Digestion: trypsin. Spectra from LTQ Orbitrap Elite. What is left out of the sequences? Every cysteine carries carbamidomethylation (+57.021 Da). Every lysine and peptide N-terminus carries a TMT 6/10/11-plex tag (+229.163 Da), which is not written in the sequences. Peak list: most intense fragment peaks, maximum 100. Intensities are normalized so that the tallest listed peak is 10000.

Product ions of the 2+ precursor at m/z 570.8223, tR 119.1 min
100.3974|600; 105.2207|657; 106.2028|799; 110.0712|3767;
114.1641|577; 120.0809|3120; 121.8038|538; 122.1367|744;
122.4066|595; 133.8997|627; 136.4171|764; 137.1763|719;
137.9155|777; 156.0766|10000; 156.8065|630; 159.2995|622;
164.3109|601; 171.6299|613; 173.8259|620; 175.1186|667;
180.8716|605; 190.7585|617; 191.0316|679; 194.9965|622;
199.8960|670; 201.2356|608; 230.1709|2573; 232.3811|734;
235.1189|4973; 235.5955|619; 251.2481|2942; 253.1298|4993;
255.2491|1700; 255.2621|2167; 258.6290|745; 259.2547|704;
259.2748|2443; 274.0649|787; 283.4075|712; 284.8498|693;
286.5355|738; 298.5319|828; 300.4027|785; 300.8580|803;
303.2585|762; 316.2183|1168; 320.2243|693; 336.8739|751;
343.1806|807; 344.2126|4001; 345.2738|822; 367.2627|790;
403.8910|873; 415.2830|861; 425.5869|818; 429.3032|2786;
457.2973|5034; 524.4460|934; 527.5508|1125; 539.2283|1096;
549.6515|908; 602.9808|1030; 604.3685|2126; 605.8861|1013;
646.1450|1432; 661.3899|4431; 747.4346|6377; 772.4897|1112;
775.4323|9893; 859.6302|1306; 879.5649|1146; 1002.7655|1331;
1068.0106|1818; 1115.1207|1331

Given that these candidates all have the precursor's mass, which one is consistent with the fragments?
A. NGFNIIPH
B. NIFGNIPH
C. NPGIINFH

B
Per candidate, the matched b and y ions number 4 for A, 7 for B and 2 for C.

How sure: secure
Interpreted peaks:
| m/z | ion |
|---|---|
| 110.07 | imm. H |
| 120.08 | imm. F |
| 156.08 | y1 |
| 230.17 | tag ion |
| 235.12 | y2-H2O |
| 253.13 | y2 |
| 316.22 | a1 |
| 344.21 | b1 |
| 429.30 | a2 |
| 457.30 | b2 |
| 604.37 | b3 |
| 661.39 | b4 |
| 747.43 | a5 |
| 775.43 | b5 |